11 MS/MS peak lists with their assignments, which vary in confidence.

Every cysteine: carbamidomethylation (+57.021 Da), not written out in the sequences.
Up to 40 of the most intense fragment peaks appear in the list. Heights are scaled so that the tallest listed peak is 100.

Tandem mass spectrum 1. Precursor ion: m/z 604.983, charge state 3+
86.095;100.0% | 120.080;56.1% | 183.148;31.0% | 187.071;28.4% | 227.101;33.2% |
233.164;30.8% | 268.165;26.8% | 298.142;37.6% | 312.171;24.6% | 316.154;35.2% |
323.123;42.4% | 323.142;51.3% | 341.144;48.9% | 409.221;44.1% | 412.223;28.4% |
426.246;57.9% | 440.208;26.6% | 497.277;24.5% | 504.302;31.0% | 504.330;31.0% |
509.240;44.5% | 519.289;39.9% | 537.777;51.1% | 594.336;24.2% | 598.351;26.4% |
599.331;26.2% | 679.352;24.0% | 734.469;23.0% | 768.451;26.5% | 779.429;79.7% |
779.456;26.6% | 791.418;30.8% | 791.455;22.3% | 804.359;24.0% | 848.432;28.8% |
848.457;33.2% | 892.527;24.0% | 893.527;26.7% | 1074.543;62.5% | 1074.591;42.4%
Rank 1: [Gln->pyro-Glu]-QTQVSVLPEGGETPLFK [0.90]
Calculated monoisotopic mass: 1811.9305 Da
Fragment assignments: [(86.095, "immonium L/I"), (120.080, "immonium F"), (341.144, "b3+"), (440.208, "b4+"), (509.240, "b5-H2O+"), (537.777, "y10++"), (791.418, "y7+"), (848.457, "y8+"), (1074.543, "y10+")]

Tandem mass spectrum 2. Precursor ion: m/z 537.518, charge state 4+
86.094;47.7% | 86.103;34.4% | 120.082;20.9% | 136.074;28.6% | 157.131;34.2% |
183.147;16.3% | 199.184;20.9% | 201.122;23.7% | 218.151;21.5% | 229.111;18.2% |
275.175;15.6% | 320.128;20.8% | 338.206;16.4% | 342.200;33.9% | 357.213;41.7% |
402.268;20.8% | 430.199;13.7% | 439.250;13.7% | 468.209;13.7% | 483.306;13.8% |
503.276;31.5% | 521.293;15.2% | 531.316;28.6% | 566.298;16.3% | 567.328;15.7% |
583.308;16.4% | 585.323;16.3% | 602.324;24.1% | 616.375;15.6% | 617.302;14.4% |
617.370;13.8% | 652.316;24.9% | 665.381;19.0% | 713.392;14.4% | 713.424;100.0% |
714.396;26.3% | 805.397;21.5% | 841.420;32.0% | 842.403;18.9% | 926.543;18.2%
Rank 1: IDLLDDSCIKNEEAEALAK [0.60]; else something else [0.40]
Fragment assignments: [(86.094, "immonium L/I"), (201.122, "a2+"), (218.151, "y2+"), (342.200, "b3+"), (402.268, "y4+"), (531.316, "y5+"), (585.323, "y6-NH3+"), (713.392, "y7-H2O+")]

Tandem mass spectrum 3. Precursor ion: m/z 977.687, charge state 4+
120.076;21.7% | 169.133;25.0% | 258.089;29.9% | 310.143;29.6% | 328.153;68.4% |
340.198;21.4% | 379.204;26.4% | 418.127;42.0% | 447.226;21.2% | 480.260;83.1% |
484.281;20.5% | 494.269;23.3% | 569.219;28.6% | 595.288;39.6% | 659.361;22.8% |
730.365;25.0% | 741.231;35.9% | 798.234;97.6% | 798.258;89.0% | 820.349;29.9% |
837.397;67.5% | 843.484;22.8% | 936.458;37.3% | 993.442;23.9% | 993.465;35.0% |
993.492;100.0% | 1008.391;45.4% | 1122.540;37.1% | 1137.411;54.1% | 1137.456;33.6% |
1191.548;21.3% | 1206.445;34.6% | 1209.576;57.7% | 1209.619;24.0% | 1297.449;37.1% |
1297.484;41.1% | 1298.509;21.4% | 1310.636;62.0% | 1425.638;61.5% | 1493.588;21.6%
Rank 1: CPCCYGPLECPVFPTELAFALDTSEGVNQDTFGR [0.90]
Calculated monoisotopic mass: 3906.6998 Da
Fragment assignments: [(258.089, "b2+"), (310.143, "int. PTE-H2O"), (328.153, "int. PTE"), (379.204, "y3+"), (418.127, "b3+"), (447.226, "int. FALD"), (480.260, "y4+"), (595.288, "y5+"), (741.231, "b5+"), (798.234, "b6+"), (820.349, "y7-NH3+"), (837.397, "y7+"), (936.458, "y8+"), (993.465, "y9+"), (1008.391, "b8+"), (1122.540, "y10+"), (1137.411, "b9+"), (1191.548, "y11-H2O+"), (1209.576, "y11+"), (1297.449, "b10+"), (1425.638, "y13+"), (1493.588, "b12+")]

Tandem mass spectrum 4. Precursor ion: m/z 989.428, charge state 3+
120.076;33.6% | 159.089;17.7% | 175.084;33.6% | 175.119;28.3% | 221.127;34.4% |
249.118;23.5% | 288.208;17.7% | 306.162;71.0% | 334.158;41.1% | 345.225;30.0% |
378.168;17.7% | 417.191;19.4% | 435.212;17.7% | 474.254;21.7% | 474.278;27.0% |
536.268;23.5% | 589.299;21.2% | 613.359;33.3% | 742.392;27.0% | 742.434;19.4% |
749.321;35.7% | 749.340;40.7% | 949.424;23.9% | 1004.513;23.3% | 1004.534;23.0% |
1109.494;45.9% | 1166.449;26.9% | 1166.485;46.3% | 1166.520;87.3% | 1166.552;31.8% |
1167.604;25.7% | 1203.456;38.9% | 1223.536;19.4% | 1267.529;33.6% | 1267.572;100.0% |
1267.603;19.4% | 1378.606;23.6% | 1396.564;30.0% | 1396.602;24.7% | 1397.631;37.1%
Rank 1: KYNDDSDDSYFTSSSSYFDEPVELR [0.90]
Calculated monoisotopic mass: 2965.2414 Da
Fragment assignments: [(175.119, "y1+"), (288.208, "y2+"), (613.359, "y5+"), (749.340, "y13-H2O++"), (1004.513, "y8+"), (1203.456, "b10+"), (1223.536, "y21++"), (1396.564, "b24++")]

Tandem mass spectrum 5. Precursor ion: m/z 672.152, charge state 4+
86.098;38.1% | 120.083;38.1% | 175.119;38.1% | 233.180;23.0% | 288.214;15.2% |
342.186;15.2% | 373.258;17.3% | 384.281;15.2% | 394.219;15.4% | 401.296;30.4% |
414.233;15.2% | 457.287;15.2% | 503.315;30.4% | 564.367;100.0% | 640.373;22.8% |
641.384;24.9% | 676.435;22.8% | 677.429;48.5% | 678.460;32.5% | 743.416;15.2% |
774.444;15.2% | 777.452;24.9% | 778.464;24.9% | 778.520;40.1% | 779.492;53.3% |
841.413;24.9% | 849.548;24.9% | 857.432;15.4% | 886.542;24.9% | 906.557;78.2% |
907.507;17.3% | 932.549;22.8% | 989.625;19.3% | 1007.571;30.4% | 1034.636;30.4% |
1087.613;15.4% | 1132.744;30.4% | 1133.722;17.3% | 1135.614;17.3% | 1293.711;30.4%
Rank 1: KHPSLIPLFVFIGTGATGATLYLLR [0.90]
Calculated monoisotopic mass: 2684.5418 Da
Fragment assignments: [(86.098, "immonium L/I"), (120.083, "immonium F"), (175.119, "y1+"), (640.373, "b11++"), (677.429, "y5+"), (777.452, "y15++"), (778.464, "y6+"), (886.542, "b8+"), (906.557, "y8+"), (1007.571, "y9+"), (1293.711, "y13+")]

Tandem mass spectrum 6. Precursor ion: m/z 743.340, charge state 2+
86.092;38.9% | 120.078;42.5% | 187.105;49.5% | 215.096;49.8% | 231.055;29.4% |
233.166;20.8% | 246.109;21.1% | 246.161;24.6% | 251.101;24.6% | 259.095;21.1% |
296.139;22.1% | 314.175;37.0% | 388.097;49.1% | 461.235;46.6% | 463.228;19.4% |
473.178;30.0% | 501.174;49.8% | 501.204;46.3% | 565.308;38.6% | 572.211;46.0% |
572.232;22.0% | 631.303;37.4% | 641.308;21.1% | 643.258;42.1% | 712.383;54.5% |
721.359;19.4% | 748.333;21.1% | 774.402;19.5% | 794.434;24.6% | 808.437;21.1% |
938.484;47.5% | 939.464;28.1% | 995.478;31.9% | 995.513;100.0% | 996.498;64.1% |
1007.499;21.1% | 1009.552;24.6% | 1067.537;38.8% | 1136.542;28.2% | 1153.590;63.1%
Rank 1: M[Oxidation]GQSQSGGHGPGGGKK [0.90]
Calculated monoisotopic mass: 1484.6790 Da
Fragment assignments: [(461.235, "y11-NH3++"), (641.308, "y14++"), (794.434, "y9+"), (938.484, "y11+"), (1136.542, "y13-NH3+"), (1153.590, "y13+")]

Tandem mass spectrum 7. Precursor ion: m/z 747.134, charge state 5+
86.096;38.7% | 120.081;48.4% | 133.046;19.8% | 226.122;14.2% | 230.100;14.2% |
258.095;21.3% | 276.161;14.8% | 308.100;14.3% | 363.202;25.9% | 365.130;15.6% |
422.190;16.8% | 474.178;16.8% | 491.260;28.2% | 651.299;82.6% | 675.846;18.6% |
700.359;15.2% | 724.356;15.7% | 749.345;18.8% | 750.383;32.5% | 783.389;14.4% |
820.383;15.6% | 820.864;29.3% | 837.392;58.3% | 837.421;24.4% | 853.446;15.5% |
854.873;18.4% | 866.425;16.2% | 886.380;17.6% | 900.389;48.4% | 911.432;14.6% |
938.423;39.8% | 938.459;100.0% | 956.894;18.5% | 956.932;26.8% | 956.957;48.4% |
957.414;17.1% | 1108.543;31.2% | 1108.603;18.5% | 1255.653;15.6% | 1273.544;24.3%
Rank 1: GPCPDGHFYLEHSAACLPCFCFGITSVCQSTR [0.90]
Calculated monoisotopic mass: 3730.5884 Da
Fragment assignments: [(86.096, "immonium L/I"), (120.081, "immonium F"), (363.202, "y3+"), (365.130, "int. CFG"), (491.260, "y4+"), (651.299, "y5+"), (837.392, "y7+"), (900.389, "b16++"), (938.423, "y8+"), (956.894, "b17++"), (1108.543, "y10+"), (1273.544, "b11+")]

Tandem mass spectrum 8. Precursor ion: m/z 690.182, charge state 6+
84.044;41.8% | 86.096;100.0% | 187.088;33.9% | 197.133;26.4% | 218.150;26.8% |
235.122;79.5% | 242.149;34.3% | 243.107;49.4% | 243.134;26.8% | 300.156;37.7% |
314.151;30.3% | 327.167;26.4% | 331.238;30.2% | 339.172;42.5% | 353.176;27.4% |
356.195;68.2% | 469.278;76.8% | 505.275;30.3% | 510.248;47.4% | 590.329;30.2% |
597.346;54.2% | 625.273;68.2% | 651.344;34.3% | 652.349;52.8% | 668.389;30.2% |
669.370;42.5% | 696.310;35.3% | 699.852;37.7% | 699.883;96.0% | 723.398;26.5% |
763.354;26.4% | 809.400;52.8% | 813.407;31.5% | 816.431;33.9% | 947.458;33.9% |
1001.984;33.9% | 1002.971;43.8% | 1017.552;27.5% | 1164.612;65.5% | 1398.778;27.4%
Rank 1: QNLLQAAGNVGQASGELLQQIGESDTDPHFQDALMQLAK [0.90]
Calculated monoisotopic mass: 4135.0280 Da
Fragment assignments: [(84.044, "immonium E-H2O"), (86.096, "immonium L/I"), (218.150, "y2+"), (243.107, "b2+"), (300.156, "int. GEL"), (331.238, "y3+"), (339.172, "b3-NH3+"), (356.195, "b3+"), (469.278, "b4+"), (510.248, "int. PHFQ"), (590.329, "y5+"), (597.346, "b5+"), (625.273, "int. PHFQD"), (651.344, "y11++"), (696.310, "int. PHFQDA"), (699.852, "y12++"), (1017.552, "y9+"), (1164.612, "y10+")]

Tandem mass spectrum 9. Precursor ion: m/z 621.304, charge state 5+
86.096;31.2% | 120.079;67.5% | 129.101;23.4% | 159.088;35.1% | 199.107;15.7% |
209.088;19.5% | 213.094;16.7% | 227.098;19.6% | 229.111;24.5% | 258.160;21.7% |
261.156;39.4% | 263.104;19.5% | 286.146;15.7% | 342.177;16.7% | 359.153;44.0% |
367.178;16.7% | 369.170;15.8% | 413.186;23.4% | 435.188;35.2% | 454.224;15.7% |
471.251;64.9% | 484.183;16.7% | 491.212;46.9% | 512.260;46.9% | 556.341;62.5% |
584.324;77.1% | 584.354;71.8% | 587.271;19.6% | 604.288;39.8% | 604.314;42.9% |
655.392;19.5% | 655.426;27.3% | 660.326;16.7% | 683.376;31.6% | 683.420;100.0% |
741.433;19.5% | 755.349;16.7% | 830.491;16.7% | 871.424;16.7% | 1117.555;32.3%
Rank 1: RQWIVFDGDVDPEWVENLNSVLDDNK [0.60]; else something else [0.40]
Fragment assignments: [(86.096, "immonium L/I"), (120.079, "immonium F"), (261.156, "y2+"), (342.177, "int. NLN"), (359.153, "y3-NH3+"), (413.186, "int. PEW"), (454.224, "b3-NH3+"), (471.251, "b3+"), (491.212, "y4+"), (556.341, "a4+"), (584.324, "b4+"), (587.271, "y5-NH3+"), (604.288, "y5+"), (1117.555, "b9+")]

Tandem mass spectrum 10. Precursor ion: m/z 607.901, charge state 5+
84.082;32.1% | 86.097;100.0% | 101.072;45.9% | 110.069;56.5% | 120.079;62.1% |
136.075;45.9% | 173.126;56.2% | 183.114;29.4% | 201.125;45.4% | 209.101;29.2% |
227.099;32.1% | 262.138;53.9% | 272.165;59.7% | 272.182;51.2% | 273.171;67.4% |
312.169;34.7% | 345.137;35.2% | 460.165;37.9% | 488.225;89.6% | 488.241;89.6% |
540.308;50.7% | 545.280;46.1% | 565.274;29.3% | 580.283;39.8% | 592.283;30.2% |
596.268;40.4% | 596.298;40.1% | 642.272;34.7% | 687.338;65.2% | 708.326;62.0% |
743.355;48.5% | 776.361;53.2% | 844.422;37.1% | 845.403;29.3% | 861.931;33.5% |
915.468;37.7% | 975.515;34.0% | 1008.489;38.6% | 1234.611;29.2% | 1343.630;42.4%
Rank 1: DSEQVTVSLQNLGIHAGAYHANLEPEDK [0.60]; else something else [0.40]
Fragment assignments: [(84.082, "immonium K-NH3"), (86.097, "immonium L/I"), (101.072, "immonium Q"), (110.069, "immonium H"), (136.075, "immonium Y"), (262.138, "y2+"), (345.137, "int. SEQ"), (460.165, "b4+"), (488.241, "y4+"), (642.272, "b6-H2O+"), (776.361, "y14++"), (1343.630, "y12+")]

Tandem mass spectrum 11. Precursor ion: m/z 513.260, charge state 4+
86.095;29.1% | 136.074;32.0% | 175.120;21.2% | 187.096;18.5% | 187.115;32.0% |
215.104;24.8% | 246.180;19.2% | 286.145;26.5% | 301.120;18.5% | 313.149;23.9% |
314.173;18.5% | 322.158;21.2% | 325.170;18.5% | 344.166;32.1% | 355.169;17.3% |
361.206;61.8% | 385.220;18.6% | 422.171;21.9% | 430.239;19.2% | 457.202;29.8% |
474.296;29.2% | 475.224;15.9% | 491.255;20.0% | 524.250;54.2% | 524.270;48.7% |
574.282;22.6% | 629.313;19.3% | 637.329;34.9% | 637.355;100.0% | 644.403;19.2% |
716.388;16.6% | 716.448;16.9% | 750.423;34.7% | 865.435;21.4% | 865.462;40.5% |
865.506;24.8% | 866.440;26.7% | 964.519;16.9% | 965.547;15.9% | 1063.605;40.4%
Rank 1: DVMQQQLAEYQELLDVK [0.90]
Calculated monoisotopic mass: 2049.0089 Da
Fragment assignments: [(86.095, "immonium L/I"), (136.074, "immonium Y"), (215.104, "b2+"), (246.180, "y2+"), (361.206, "y3+"), (474.296, "y4+")]

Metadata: The origin of the sample is Homo sapiens. Raw data were re-searched with three search engines and a combined score under target-decoy FDR control. Runs are repeated analyses of the same fibroblast line, with no experimental groups. Proteolysis: trypsin. Instrument for these spectra: TripleTOF 5600.